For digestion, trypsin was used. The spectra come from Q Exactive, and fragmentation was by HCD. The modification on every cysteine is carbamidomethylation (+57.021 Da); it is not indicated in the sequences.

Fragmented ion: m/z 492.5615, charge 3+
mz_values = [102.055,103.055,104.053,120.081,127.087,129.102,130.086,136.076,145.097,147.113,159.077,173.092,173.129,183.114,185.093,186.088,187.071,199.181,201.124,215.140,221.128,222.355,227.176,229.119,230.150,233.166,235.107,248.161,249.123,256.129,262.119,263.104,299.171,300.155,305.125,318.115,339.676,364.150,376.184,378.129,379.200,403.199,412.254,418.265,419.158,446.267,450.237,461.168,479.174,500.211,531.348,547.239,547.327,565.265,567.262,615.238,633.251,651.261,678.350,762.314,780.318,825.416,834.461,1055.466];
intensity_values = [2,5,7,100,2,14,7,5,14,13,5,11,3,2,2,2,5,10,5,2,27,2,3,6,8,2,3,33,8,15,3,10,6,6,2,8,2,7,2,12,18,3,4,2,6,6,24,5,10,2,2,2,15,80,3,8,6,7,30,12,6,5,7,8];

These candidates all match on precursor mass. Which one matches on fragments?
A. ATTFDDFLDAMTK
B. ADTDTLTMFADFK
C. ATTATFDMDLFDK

A, which is ATTFDDFLDAMTK. Matched b and y fragment ions: 11 for A, 2 for B and 2 for C.

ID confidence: firm, 99%
Peak labels:
147.113,y1
248.161,y2
379.200,y3
450.237,y4
565.265,y5
678.350,y6
339.676,y6++
825.416,y7
1055.466,y9
173.092,b2
651.261,b6
129.102,y1-H2O
130.086,y1-NH3
230.150,y2-H2O
256.129,b3-H2O
403.199,b4-H2O
633.251,b6-H2O
780.318,b7-H2O
145.097,a2
159.077,internal-DA-CO
187.071,internal-DA
201.124,internal-LD-CO
221.128,internal-TF-CO
229.119,internal-LD
235.107,internal-FD-CO
249.123,internal-TF
263.104,internal-FD
300.155,internal-LDA
364.150,internal-TFD
376.184,internal-DFL
378.129,internal-FDD
419.158,internal-DAMT
479.174,internal-TFDD
104.053,imm M
120.081,imm F